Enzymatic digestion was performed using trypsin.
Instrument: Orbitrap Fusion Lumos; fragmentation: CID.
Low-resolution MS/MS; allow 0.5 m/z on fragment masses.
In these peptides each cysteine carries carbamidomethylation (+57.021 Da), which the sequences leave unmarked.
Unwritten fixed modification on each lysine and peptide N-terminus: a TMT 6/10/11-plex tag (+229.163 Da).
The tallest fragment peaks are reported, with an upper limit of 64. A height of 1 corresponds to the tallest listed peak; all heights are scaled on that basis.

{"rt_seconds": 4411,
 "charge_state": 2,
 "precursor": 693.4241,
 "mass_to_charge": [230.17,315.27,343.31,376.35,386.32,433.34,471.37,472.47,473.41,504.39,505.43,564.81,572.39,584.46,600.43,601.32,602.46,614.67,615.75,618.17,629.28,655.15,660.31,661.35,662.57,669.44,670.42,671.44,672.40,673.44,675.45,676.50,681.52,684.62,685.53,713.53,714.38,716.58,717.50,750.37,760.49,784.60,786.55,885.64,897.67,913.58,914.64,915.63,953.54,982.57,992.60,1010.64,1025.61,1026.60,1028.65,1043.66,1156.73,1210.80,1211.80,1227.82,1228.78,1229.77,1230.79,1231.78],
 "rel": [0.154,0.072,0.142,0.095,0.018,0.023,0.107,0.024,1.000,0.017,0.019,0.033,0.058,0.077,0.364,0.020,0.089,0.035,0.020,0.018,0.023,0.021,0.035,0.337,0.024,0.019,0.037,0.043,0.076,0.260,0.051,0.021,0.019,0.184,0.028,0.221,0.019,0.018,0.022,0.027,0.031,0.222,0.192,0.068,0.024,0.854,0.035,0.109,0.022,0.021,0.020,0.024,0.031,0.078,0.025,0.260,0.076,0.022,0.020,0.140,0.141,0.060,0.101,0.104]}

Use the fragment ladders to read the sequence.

For precursor m/z 693.4241 and charge 2+: neutral mass 1384.834 Da.

Here is the y series, read from the C-terminus and starting from water plus a proton (19.018):
y1 376.35: +357.33 = K(+229.16)
y2 473.41: +97.06 = P
y3 602.46: +129.05 = E
y4 673.44: +70.98 = A
y5 786.55: +113.11 = L/I
y6 915.63: +129.08 = E
y7 1043.66: +128.03 = Q
Gap between the last y ion and the whole peptide (MH+): 342.18 = L/I with the terminal +229.16

b ladder, read from the N-terminal end, beginning with a proton (1.007):
b1 343.31: +342.30 = L/I with the terminal +229.16
b2 471.37: +128.06 = Q
b3 600.43: +129.06 = E
b4 713.53: +113.10 = L/I
b5 784.60: +71.07 = A
b6 913.58: +128.98 = E
b7 1010.64: +97.06 = P
Spacing between the final b ion and MH+ minus water: 357.19 = K(+229.16)

Peptide matched to the spectrum: IQEIAEPK, computed mass 1384.833 Da. These steps cannot tell L from I.

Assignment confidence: 0.99
Peak identities: y2 at 473.41; b6 at 913.58; b3 at 600.43; y4 at 673.44; y7 at 1043.66; b5 at 784.60; b4 at 713.53; y5 at 786.55; p-H2O^2+ at 684.62; b1 at 343.31; y6 at 915.63; b2 at 471.37; y1 at 376.35; y3 at 602.46; y7-NH3 at 1026.60; y3-H2O at 584.46; a1 at 315.27; a6 at 885.64; a3 at 572.39; b6 iso1 at 914.64; y7-H2O at 1025.61; b2 iso1 at 472.47; b7 at 1010.64; y6-H2O at 897.67; b3 iso1 at 601.32; b7-H2O at 992.60; b4 iso1 at 714.38